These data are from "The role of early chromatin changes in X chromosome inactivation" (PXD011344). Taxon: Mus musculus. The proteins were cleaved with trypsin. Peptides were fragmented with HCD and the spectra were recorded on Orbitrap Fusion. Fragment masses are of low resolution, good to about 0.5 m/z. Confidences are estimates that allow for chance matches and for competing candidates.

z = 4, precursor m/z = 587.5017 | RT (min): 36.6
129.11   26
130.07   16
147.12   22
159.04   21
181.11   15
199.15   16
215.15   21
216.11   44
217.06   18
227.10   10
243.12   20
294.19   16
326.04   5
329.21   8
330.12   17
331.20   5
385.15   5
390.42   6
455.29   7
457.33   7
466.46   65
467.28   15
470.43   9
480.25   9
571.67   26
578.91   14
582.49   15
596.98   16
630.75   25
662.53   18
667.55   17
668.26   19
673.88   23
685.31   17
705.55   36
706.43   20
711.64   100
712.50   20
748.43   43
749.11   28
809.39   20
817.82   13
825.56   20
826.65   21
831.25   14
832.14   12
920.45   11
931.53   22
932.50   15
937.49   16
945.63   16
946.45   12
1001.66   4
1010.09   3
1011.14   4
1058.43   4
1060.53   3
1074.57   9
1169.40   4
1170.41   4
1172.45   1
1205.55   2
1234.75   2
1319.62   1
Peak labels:
147.12 y1 +K
294.19 y2 +F
480.25 y3 +W
809.39 y6 +AEE
937.49 y7 +Q
1074.57 y8 +H
1205.55 y9 +M
1319.62 y10 +N
825.56 y13 2+ +SDQ
945.63 y15 2+ +CH
630.75 y15 3+
1010.09 y16 2+ +E
673.88 y16 3+
711.64 y17 3+ +L
216.11 b2 +SQ
329.21 b3 +L
571.67 b10 2+
129.11 y1-H2O
920.45 y7-NH3
199.15 b2-NH3
705.55 b12 2+ or y17-H2O 3+
159.04 immonium W
Potential peptides: {"SQLECHSDQNMHQAEEWFK": "firm, 99%"}
Modified residues: none | Formula: C99H143N29O34S2 | Bond coverage: 12 of 18 | From protein: Neurofilament medium polypeptide (Nefm, P08553) | Observed mass: 2345.978 Da | Stretches of unproven order: S1-Q2, C5-H6, S7-Q9, A14-E16